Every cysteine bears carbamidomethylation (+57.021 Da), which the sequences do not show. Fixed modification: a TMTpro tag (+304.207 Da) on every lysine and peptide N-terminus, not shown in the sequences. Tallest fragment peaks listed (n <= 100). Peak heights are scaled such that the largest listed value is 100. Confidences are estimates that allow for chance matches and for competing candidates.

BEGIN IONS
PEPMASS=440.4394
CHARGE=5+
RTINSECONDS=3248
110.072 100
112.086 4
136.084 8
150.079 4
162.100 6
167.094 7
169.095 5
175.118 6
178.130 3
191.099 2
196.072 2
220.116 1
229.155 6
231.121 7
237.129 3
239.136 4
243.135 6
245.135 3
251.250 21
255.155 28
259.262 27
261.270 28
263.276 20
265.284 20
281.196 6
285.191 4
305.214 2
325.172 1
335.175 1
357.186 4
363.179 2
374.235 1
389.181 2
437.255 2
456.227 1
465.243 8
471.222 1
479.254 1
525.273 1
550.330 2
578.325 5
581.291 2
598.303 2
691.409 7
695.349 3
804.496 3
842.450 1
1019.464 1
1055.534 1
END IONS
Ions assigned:
175.118	y1 +R
456.227	y4 +GSH
598.303	y6 +AA
695.349	y7 +P
465.243	b1 +C
578.325	b2 +L
691.409	b3 +L
804.496	b4 +L
550.330	a2
110.072	immonium H
112.086	immonium R-NH3
305.214	intact tag
Putative IDs:
- CLLLHPAGHAEPAAGSHR (prob. 0.90)
Molecular formula: C89[13C]7H153N29[15N]2O26S
Theoretical neutral mass: 2197.1499 Da
Precursor error: +4.9 ppm
Share of listed intensity explained: 37%
Bond coverage: 8 of 17
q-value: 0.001
Stretches of unproven order: H5-E11, G15-H17

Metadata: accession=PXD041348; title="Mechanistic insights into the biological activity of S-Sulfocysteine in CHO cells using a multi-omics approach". The sample analysed here came from Cricetulus griseus. Recorded for this sample: run type: fraction series; strain: CHO-K1 GS; material: cells; extract: tryptic peptides, high pH reversed-phase fraction; fraction: fraction 3. Proteins were subjected to digestion with trypsin. The instrument was timsTOF Pro.